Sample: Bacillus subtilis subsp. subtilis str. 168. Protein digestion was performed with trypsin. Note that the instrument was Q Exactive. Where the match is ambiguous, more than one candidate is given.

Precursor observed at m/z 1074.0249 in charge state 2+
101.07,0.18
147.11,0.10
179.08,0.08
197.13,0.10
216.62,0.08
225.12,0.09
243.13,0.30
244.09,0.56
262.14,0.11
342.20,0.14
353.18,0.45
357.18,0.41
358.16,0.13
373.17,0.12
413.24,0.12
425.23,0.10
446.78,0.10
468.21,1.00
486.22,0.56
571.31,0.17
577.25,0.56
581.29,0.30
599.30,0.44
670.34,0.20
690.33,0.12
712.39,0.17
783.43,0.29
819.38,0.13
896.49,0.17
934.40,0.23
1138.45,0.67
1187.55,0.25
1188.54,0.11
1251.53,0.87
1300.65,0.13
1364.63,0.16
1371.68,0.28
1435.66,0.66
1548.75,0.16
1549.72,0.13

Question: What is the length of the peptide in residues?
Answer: The peptide has 19 residues.

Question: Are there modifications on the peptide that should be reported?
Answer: Yes. To report: oxidation on M11.

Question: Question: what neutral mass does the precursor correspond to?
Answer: Applying (m/z − 1.00728) × 2 yields 2146.035 Da.

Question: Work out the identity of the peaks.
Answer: 147.11 -> y1, 262.14 -> y2, 577.25 -> y5, 690.33 -> y6, 819.38 -> y7, 934.40 -> y8, 1138.45 -> y10, 1251.53 -> y11, 1364.63 -> y12, 1435.66 -> y13, 1548.75 -> y14, 243.13 -> b2, 486.22 -> b4, 599.30 -> b5, 712.39 -> b6, 783.43 -> b7, 373.17 -> y3-H2O, 1187.55 -> y11-CH4SO, 225.12 -> b2-H2O, 353.18 -> b3-H2O, 468.21 -> b4-H2O, 581.29 -> b5-H2O, 571.31 -> a5, 244.09 -> int QD, 342.20 -> int DII, 357.18 -> int LQD, 358.16 -> int DEL, 413.24 -> int DIIA, 101.07 -> imm. Q

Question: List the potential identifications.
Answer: ELQDIIAILGM(ox)DELGEEDK, 99%

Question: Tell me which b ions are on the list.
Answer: b2, b4, b5, b6 and b7.

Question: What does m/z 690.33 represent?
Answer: m/z 690.33 is assigned as y6, that is, the last 6 residues (LGEEDK), charge 1+.